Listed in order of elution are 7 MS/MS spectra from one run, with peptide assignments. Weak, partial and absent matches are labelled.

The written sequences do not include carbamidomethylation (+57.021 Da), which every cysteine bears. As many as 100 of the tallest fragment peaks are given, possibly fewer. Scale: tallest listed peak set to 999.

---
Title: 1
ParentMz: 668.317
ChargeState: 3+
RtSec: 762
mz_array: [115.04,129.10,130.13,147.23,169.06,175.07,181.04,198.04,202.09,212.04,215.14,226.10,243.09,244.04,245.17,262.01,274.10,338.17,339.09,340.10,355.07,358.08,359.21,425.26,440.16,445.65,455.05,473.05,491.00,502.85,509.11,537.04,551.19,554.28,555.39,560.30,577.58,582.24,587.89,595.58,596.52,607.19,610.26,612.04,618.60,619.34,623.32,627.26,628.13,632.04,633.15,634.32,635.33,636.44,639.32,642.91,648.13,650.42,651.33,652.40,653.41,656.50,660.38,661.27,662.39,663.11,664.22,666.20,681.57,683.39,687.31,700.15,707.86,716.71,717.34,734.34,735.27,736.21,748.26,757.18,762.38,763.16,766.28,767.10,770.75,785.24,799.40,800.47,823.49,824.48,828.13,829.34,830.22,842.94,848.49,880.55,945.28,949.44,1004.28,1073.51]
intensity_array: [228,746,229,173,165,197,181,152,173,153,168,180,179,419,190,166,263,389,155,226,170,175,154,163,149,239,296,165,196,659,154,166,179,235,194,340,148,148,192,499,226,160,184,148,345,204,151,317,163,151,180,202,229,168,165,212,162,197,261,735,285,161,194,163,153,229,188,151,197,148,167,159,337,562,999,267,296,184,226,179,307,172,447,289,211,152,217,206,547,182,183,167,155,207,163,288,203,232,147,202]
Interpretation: GGENNVELAN[Deamidated]GGKESTGNVR
Estimated confidence: 0.98
Backbone bonds with an ion: 13 of 19
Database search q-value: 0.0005
Neutral mass: 2001.929 Da
Explained peaks: b2 = 115.04, y1 = 175.07, b3-18 = 226.10, b3 = 244.04, y2 = 274.10, b4-18 = 340.10, b4 = 358.08, y10(2+) = 502.85, y11(2+) = 560.30, y12(2+) = 595.58, y6 = 633.15, y13(2+) = 652.40, b7 = 700.15, y14(2+) = 717.34, y7 = 762.38, y15(2+) = 766.28, y16(2+) = 823.49, y17(2+) = 880.55, y18(2+) = 945.28

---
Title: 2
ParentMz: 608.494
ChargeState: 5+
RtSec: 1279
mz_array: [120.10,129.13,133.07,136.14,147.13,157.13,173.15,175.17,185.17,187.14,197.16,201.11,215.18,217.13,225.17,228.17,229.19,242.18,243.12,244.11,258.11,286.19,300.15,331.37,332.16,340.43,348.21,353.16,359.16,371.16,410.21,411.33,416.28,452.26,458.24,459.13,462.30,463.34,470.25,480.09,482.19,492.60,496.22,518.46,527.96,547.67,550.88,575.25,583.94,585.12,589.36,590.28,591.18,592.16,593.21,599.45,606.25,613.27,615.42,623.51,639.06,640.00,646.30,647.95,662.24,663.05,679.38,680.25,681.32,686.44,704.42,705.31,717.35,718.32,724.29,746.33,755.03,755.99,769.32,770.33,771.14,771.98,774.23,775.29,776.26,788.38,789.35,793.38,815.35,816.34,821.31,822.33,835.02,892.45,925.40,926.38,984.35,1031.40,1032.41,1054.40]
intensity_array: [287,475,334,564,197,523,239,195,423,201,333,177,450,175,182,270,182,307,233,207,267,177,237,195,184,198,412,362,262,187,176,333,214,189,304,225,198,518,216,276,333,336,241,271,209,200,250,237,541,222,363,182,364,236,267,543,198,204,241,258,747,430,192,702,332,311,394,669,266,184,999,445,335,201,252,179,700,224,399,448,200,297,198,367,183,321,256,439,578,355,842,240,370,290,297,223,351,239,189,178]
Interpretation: ECAHLSLN[Deamidated]GASNDCTLQLQHAATELRK
Estimated confidence: 0.90
Backbone bonds with an ion: 10 of 26
Neutral mass: 3037.434 Da
Explained peaks: y1-18 = 129.13, y1 = 147.13, y2-17 = 286.19, y3 = 416.28, b4-18 = 480.09, b5-18 = 593.21, y5 = 646.30, y6 = 717.35, y6 13C = 718.32, y13(2+) = 755.03, y7 = 788.38, y14(2+) = 835.02, y15(2+) = 892.45, y8 = 925.40, b10 = 1054.40

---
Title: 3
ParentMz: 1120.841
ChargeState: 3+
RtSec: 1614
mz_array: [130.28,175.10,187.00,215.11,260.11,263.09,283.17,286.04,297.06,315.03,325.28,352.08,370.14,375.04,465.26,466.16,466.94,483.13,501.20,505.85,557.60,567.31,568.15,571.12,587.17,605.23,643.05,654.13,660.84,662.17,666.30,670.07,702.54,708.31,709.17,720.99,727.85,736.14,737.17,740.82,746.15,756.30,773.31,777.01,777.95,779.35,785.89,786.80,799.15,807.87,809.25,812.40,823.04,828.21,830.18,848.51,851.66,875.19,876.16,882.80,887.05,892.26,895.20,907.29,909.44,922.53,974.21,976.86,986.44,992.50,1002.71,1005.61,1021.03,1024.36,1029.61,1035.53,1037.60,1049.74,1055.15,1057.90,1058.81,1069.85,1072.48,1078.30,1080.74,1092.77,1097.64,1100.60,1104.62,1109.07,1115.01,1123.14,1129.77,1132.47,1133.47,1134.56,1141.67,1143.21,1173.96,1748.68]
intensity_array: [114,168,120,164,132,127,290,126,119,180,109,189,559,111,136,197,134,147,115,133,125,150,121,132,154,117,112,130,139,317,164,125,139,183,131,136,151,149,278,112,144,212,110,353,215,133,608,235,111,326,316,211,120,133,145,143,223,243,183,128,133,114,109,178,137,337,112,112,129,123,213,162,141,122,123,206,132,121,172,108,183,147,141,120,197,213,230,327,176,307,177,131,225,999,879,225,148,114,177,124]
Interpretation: INSSCGSSPTHNN[Deamidated]GGMGSPGQSLPLIFTEEQR
Estimated confidence: 0.65
Alternatives: INSSCGSSPTHN[Deamidated]NGGMGSPGQSLPLIFTEEQR (prob. 0.10); something unlisted (prob. 0.25)
The doubt is over which residue is modified.
Neutral mass: 3359.501 Da
Explained peaks for the leading candidate: y1 = 175.10, y2-17 = 286.04, b3-18 = 297.06, b3 = 315.03, y5 = 662.17, b15(2+) = 736.14, y14(2+) = 807.87, y6 = 809.25, b17(2+) = 830.18, b19(2+) or y7 = 922.53, y18(2+) or b10-17 = 974.21, y19(2+) = 1002.71, y8 = 1035.53, b22(2+) = 1058.81, y9 = 1132.47, y9 13C = 1133.47

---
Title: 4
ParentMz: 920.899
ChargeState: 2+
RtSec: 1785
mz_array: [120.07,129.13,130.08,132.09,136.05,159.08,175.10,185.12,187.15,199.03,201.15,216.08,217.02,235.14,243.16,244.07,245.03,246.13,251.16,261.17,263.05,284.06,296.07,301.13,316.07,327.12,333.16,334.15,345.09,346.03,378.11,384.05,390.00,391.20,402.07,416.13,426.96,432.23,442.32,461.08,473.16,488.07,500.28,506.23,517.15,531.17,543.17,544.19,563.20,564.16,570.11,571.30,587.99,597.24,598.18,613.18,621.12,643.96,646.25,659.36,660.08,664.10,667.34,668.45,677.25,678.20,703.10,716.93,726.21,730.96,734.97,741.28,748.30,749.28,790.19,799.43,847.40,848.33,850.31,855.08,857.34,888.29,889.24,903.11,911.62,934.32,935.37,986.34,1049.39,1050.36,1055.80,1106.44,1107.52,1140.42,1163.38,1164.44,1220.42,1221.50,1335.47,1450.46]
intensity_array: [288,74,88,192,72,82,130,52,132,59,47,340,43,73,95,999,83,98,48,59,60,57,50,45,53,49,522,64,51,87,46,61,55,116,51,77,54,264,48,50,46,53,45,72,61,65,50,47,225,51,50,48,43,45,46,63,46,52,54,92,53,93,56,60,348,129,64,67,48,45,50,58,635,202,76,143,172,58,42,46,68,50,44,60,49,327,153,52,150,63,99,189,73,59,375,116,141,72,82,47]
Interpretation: GWFDN[Deamidated]GGGDSVANMVSAR
Estimated confidence: 0.98
Backbone bonds with an ion: 16 of 17
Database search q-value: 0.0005
Neutral mass: 1839.783 Da
Explained peaks: Imm-F = 120.07, Imm-W = 159.08, y1 = 175.10, a2 = 216.08, b2 = 244.07, y2 = 246.13, y3-17 = 316.07, y3 = 333.16, b3 = 391.20, y4 = 432.23, b4-18 = 488.07, b4 = 506.23, y5 = 563.20, y5 13C = 564.16, b5 = 621.12, y6-18 or y14-18(2+) = 659.36, y6 = 677.25, b6 = 678.20, y7 = 748.30, y7 13C = 749.28, y16(2+) = 799.43, y8 = 847.40, y8 13C = 848.33, y9 = 934.32, y9 13C = 935.37, y10 = 1049.39, y10 13C = 1050.36, y11 = 1106.44, y11 13C = 1107.52, y12 = 1163.38, b12 = 1164.44, y13 = 1220.42, y13 13C = 1221.50, y14 = 1335.47

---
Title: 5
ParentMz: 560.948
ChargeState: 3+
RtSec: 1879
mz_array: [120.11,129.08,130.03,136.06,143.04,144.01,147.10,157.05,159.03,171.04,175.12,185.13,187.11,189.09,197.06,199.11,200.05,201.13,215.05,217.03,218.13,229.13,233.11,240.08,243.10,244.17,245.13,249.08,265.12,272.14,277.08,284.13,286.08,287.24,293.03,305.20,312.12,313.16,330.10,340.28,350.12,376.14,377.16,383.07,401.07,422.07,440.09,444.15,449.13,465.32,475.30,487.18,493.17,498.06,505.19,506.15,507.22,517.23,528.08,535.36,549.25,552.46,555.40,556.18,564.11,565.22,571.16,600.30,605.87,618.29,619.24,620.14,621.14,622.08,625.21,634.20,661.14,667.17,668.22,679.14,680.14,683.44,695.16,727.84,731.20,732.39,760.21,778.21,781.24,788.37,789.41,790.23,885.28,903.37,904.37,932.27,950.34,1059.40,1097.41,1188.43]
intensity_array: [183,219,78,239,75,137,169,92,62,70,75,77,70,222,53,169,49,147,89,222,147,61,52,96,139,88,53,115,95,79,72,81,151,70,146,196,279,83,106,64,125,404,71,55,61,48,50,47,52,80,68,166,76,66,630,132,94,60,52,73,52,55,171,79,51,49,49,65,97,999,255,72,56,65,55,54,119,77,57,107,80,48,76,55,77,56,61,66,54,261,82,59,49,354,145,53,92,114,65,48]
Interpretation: DTLYEGVN[Deamidated]GLLEASAK
Estimated confidence: 0.95
Backbone bonds with an ion: 14 of 15
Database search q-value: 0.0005
Neutral mass: 1679.822 Da
Explained peaks: y1-18 = 129.08, Imm-Y = 136.06, y1 = 147.10, a2 = 189.09, b2-18 = 199.11, b2 = 217.03, y2 = 218.13, y3 = 305.20, b3-18 = 312.12, b3 = 330.10, y4 = 376.14, y4 13C = 377.16, y5-18 = 487.18, b4 = 493.17, y5 = 505.19, y5 13C = 506.15, y6-18 = 600.30, y6 = 618.29, y6 13C = 619.24, b6-18 = 661.14, b6 = 679.14, y8 = 788.37, y8 13C = 789.41, y9 = 903.37, y9 13C = 904.37, b9 = 950.34, y11 = 1059.40

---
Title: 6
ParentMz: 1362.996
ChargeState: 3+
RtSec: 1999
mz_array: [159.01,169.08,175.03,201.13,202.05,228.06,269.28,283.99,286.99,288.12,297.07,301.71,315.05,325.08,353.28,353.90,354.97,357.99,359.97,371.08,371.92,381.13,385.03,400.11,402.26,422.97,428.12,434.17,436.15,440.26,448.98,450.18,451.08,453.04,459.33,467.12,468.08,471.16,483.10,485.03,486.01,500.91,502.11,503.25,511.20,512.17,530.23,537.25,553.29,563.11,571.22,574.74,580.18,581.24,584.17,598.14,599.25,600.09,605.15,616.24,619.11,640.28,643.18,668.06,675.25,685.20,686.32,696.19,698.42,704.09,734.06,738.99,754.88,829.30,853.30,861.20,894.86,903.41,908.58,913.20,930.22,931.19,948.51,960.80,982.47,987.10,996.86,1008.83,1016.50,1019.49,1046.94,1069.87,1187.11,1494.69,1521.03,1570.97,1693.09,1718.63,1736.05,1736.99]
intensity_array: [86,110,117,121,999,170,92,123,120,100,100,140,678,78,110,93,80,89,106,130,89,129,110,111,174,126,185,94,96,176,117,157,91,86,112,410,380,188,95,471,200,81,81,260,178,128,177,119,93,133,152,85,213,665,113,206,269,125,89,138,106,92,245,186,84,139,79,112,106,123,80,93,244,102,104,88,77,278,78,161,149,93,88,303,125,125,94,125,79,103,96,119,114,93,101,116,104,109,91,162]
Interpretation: SNLSTISSGTPAIVQQNQEVHSEEDTSPMDIFLNQIR with an M+1 precursor
Estimated confidence: 0.85
Alternatives: something unlisted (prob. 0.15)
Backbone bonds with an ion: 12 of 36
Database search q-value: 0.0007
Neutral mass: 4085.966 Da (M+1 peak)
Explained peaks: y1 = 175.03, b2 = 202.05, b3-18 = 297.07, b3 = 315.05, b4-17 = 385.03, b4 = 402.26, b5-18 = 485.03, b5-18 13C = 486.01, b5 = 503.25, y4 = 530.23, b6-17 = 599.25, b6-17 13C = 600.09, b6 = 616.24, y5 = 643.18, b7-18 = 685.20, y7 = 903.41, b10 = 948.51, y17(2+) = 1016.50, y27(3+) = 1046.94, y26(2+) = 1521.03, y31(2+) = 1736.05

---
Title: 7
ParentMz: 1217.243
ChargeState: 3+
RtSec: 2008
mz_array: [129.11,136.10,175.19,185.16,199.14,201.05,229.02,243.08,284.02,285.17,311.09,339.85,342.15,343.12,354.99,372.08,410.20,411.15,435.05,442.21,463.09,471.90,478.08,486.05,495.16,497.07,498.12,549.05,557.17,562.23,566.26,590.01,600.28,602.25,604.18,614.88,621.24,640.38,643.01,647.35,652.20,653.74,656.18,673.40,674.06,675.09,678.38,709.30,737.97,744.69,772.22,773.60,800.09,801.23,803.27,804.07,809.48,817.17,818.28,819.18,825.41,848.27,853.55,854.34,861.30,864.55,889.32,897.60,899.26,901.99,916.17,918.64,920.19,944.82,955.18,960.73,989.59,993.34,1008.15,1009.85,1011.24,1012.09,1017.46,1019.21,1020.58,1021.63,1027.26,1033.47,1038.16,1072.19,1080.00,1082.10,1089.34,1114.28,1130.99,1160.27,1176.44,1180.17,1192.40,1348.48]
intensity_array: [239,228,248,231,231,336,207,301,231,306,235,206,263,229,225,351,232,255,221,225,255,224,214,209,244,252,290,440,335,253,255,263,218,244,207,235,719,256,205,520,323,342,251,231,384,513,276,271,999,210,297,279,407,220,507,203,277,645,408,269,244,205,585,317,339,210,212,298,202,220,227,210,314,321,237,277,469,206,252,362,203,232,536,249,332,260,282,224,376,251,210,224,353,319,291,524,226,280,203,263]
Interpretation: QQDMANEPISQSYIVELSVVAPTGQENVGEEMR with an M+1 precursor
Estimated confidence: 0.80
Alternatives: something unlisted (prob. 0.20)
Neutral mass: 3648.707 Da (M+1 peak)
Explained peaks: Imm-Y = 136.10, y1 = 175.19, a2 = 229.02, y5(2+) = 311.09, b3-17 = 354.99, b3 = 372.08, y3 = 435.05, b4-17 = 486.05, y5-17 = 604.18, y5 = 621.24, y13(2+) = 709.30, b7 = 817.17, b7 13C = 818.28, b18(2+) = 1017.46, b9 = 1027.26, b10 = 1114.28

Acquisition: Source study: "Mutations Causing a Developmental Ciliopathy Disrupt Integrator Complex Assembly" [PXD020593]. The study covers Drosophila melanogaster and Homo sapiens. The peptides come from proteins digested with trypsin. Note that the instrument was Orbitrap Fusion. Fragment m/z values are accurate only to about 0.5.